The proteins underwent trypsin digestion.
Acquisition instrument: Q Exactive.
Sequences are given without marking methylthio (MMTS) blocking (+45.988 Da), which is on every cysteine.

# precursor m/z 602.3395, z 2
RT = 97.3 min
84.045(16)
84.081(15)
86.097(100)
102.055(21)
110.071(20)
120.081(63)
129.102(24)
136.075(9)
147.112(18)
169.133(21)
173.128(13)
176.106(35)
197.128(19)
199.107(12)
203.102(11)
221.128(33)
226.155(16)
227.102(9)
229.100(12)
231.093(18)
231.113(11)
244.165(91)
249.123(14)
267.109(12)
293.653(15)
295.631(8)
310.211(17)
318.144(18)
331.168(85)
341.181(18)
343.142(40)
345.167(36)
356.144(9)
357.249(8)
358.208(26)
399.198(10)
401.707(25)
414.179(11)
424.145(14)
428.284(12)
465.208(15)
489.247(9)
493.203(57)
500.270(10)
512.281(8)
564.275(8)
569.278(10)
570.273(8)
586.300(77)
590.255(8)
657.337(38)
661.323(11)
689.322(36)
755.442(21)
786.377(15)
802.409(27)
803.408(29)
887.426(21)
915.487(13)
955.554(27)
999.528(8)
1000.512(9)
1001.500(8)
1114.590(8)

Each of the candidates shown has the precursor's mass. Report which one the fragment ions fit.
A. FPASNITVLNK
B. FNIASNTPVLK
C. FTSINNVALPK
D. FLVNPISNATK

Answer: C

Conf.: 0.99
Fragment annotation: 84.081 is imm K-NH3 | 86.097 is imm L/I | 120.081 is imm F | 129.102 is y1-H2O | 147.112 is y1 | 221.128 is a2 | 226.155 is y2-H2O | 231.113 is b2-H2O | 244.165 is y2 | 249.123 is b2 | 318.144 is b3-H2O | 357.249 is y3 | 399.198 is int. NNVA | 428.284 is y4 | 755.442 is y7 | 955.554 is y9